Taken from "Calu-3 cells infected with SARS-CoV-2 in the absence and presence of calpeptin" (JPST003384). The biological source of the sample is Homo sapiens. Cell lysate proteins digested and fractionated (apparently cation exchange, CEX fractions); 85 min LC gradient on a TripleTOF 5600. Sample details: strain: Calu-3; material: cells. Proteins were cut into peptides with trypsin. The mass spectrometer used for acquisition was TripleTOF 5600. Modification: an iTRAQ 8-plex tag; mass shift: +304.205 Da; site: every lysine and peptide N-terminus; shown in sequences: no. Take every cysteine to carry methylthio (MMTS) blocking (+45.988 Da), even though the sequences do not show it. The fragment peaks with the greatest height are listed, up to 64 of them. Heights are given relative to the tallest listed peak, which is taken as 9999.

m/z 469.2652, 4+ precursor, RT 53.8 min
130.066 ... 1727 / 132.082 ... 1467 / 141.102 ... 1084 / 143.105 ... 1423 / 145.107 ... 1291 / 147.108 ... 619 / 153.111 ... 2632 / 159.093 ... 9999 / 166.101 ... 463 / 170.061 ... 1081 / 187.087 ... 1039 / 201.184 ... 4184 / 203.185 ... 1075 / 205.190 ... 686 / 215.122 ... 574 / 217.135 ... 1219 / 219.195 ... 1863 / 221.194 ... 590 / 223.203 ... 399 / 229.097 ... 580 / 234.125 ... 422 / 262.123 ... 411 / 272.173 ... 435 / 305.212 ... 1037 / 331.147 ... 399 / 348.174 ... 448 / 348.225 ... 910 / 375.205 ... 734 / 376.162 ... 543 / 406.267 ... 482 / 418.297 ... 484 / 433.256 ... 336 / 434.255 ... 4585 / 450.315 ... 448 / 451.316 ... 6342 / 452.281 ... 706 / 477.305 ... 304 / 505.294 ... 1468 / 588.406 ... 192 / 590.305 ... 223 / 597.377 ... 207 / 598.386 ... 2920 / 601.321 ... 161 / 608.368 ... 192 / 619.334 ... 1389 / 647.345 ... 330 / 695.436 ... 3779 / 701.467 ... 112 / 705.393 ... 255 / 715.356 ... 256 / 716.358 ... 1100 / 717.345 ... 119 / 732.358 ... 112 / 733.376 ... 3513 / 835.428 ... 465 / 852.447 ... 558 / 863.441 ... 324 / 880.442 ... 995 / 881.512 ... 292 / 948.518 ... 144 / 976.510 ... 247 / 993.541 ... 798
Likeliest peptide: EANNFLWPFK (99%)
Molecular formula: C76[13C]14H132N20[15N]2O21
Calculated monoisotopic mass: 1873.0348 Da
Precursor error: -1.6 ppm
Intensity explained: 58%
Bond coverage: 9 of 9
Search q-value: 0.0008
Protein: Large ribosomal subunit protein uL30 (RPL7, P18124)
Organism: Homo sapiens
Residues the ladder does not order: none
Interpreted peaks: 159.093 Imm-W, 305.212 cleaved tag, 348.225 y_3^2, 375.205 internal-NFL, 376.162 internal-NNF, 406.267 a_1, 434.255 b_1, 451.316 y_1, 477.305 a_2, 505.294 b_2, 598.386 y_2, 601.321 b_3-18, 619.334 b_3, 695.436 y_3, 715.356 b_4-18, 716.358 b_4-17, 733.376 b_4, 852.447 a_5, 880.442 b_5, 881.512 y_4, 976.510 b_6-17, 993.541 b_6